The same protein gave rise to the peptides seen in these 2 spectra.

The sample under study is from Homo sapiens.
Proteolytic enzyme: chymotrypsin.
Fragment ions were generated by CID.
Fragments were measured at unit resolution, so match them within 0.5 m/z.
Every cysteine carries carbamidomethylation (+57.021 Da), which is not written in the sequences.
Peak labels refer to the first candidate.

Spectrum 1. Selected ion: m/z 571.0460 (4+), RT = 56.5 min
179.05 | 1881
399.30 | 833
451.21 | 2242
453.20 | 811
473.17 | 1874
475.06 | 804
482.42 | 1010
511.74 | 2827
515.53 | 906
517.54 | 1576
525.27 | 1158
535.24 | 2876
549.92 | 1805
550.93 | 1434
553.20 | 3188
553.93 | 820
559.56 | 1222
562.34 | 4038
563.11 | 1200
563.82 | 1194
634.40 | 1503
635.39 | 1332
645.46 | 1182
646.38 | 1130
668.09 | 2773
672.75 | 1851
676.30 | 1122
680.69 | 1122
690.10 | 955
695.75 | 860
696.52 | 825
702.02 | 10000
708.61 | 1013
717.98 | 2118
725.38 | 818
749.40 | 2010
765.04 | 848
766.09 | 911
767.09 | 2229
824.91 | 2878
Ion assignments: 179.05 [y1 +C]; 535.24 [y4 +RVT]; 634.40 [y5 +V]; 749.40 [y6 +D]; 645.46 [b12^2+]; 767.09 [b15^2+ +GGE]; 824.91 [b16^2+ +D]; 702.02 [b20^3+]; 553.20 [y10^2+ or b10^2+]
Hits:
1. GFCKGSVIQKALGGEDVRVTC: fairly confident, 90%

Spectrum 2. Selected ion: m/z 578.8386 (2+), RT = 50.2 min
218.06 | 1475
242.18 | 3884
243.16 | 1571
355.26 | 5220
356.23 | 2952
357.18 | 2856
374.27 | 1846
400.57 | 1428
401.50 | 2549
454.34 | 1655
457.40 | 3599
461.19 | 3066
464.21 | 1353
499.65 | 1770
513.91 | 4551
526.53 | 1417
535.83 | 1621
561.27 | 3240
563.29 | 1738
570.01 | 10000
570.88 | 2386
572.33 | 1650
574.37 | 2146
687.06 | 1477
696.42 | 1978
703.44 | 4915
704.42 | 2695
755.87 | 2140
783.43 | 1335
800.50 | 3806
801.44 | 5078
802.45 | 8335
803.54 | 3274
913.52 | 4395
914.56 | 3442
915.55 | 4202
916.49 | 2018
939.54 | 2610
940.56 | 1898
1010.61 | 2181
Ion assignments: 218.06 [y2 +AQ]; 374.27 [y3 +R]; 461.19 [y4 +S]; 574.37 [y5 +I]; 703.44 [y6 +E]; 802.45 [y7 +V]; 915.55 [y8 +L]; 242.18 [b2 +LQ]; 355.26 [b3 +L]; 454.34 [b4 +V]; 696.42 [b6 +EI]; 783.43 [b7 +S]; 939.54 [b8 +R]; 1010.61 [b9 +A]; 570.01 [parent-H2O^2+]; 704.42 [y6 isotope]; 803.54 [y7 isotope]; 916.49 [y8 isotope]; 940.56 [b8 isotope]
Hits:
1. LQLVEISRAQ: confident, 99%

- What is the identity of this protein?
  Alpha-2-HS-glycoprotein (AHSG, P12763, Bos taurus).

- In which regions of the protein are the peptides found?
  LQLVEISRAQ (180-189), GFCKGSVIQKALGGEDVRVTC (228-248).

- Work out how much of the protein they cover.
  Coverage: 31 of 359 residues, 9%.